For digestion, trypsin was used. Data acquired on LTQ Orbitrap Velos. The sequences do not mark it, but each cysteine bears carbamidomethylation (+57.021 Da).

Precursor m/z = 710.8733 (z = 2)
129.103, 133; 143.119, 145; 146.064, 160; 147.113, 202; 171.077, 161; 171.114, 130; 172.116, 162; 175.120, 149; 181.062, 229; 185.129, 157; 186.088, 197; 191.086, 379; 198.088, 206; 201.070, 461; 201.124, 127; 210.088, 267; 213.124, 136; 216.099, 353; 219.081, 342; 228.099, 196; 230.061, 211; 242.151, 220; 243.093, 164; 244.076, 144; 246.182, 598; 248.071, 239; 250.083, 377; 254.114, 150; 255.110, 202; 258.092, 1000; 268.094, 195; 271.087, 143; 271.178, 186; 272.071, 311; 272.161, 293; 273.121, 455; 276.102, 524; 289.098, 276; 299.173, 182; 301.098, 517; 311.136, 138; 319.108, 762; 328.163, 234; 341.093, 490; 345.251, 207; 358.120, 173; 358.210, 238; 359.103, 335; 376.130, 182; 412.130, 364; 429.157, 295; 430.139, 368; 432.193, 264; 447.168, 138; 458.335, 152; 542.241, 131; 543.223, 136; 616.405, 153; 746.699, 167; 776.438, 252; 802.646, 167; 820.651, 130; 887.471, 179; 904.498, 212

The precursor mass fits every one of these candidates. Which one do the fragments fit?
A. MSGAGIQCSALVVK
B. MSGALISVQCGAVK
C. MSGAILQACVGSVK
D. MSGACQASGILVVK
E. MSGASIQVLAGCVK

Candidate A, MSGAGIQCSALVVK.

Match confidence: 99%
Peak annotations: {"y1-H2O": 129.103, "y1": 147.113, "int GAG": 186.088, "a2": 191.086, "int SGA-H2O": 198.088, "b2-H2O": 201.070, "int SGA": 216.099, "b2": 219.081, "int AGI": 242.151, "y2": 246.182, "b3-H2O": 258.092, "int SAL": 272.161, "int SGAG": 273.121, "b3": 276.102, "int GIQ": 299.173, "int CSA-H2O": 301.098, "int CSA": 319.108, "y3": 345.251, "int QCS-H2O": 358.120, "int QCS": 376.130, "int CSAL": 432.193, "int QCSA": 447.168, "y4": 458.335, "y6": 616.405, "y7": 776.438, "y8-NH3": 887.471, "y8": 904.498}